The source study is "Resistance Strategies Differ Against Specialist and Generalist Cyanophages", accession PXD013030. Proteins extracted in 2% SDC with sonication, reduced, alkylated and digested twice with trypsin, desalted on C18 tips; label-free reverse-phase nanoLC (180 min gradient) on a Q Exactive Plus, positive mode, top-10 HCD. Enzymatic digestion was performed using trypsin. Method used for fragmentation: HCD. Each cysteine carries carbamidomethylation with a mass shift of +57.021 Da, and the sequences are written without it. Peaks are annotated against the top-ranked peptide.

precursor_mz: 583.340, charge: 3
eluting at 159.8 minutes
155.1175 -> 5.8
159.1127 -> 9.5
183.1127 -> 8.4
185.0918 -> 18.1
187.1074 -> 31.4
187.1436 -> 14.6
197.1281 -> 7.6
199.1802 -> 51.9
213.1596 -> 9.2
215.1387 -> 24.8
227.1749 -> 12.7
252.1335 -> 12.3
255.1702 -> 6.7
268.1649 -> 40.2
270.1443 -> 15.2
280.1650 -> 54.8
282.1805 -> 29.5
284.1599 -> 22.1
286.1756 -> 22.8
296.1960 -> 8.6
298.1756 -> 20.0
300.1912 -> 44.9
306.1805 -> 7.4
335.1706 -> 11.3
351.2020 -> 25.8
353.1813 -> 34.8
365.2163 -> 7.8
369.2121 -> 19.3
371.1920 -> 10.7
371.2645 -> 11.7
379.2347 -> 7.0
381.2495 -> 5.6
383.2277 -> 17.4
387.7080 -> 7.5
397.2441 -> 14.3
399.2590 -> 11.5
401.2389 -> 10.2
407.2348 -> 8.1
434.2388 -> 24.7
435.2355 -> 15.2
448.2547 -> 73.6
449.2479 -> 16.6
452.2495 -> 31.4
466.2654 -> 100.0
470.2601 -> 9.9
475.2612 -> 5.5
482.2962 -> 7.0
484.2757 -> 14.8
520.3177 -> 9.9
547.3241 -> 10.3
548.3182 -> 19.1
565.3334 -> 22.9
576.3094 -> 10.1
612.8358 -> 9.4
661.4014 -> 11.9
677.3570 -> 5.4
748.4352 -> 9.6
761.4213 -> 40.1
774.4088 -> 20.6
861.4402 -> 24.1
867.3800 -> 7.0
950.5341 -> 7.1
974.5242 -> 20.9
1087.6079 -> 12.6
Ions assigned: 475.26 = y4; 576.31 = y5; 677.36 = y6; 774.41 = y7; 387.71 = y7^2; 861.44 = y8; 974.52 = y9; 1087.61 = y10; 612.84 = y11^2; 761.42 = y14^2; 227.17 = b2; 661.40 = b6; 199.18 = a2
Candidate sequences:
  LIPSLHLLSPTTATQR [0.99]
Modifications: none | Elemental formula: C78H134N22O23 | Monoisotopic mass: 1746.9992 Da | Bonds covered: 9 of 15 | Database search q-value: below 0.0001 | Residues the ladder does not order: P3-L5, A13-R16